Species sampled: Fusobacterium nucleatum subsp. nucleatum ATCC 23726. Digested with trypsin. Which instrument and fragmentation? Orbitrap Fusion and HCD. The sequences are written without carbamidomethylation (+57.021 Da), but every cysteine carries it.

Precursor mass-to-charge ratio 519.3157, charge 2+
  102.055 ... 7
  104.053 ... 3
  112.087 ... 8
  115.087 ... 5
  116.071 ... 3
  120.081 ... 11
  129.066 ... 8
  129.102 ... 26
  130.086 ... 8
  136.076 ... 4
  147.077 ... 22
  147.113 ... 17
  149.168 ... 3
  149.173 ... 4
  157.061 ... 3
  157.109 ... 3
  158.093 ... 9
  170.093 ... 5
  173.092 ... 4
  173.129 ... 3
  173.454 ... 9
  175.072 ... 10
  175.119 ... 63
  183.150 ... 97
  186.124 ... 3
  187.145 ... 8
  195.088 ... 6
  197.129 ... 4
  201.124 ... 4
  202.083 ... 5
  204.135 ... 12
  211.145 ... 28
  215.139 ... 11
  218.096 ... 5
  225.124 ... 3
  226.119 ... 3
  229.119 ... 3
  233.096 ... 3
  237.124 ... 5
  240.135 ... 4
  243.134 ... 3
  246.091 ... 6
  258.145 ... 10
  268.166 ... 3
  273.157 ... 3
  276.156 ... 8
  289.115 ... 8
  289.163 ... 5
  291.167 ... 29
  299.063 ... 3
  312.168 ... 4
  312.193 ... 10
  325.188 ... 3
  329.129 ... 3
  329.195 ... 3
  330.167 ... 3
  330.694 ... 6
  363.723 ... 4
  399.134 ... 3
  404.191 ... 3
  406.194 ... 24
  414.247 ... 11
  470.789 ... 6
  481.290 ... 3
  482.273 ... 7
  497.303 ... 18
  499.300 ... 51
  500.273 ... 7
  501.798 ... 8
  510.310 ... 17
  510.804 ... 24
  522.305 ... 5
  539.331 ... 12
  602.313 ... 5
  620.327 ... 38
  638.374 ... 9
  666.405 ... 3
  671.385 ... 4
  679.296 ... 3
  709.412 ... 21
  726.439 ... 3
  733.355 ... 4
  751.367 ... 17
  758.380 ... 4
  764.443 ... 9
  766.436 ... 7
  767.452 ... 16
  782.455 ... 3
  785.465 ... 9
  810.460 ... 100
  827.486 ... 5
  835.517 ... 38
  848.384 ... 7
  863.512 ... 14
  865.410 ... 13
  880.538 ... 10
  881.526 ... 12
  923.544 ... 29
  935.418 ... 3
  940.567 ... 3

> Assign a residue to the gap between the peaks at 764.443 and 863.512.
That is a gap of 99.069, so it matches valine (V) (residue mass 99.068).

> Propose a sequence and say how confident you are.
1. PITARPAGVR	99%

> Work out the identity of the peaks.
175.12 is y_1, 499.30 is y_5, 726.44 is y_7, 363.72 is y_7^2+, 827.49 is y_8, 414.25 is y_8^2+, 940.57 is y_9, 470.79 is y_9^2+, 211.15 is b_2, 312.19 is b_3, 539.33 is b_5, 764.44 is b_8, 863.51 is b_9, 157.11 is y_1-18, 158.09 is y_1-17, 482.27 is y_5-17, 638.37 is y_6-17, 709.41 is y_7-17, 810.46 is y_8-17, 923.54 is y_9-17, 522.31 is b_5-17, 183.15 is a_2, 835.52 is a_9, 510.31 is parent-18^2+, 510.80 is parent-17^2+, 129.07 is internal-AG, 173.09 is internal-TA, 187.15 is internal-IT-28, 197.13 is internal-IT-18, 215.14 is internal-IT, 226.12 is internal-PAG, 325.19 is internal-PAGV, 329.20 is internal-TAR, 112.09 is imm. R-17

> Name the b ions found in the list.
b2, b3, b5, b8 and b9.

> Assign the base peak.
The peak at m/z 810.460 belongs to y_8-17, i.e. the last 8 residues (TARPAGVR), charge 1+ after loss of ammonia.

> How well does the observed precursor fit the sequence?
Error +2.6 ppm vs. calculated m/z 519.3144.

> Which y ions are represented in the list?
y1, y5, y7, y8 and y9.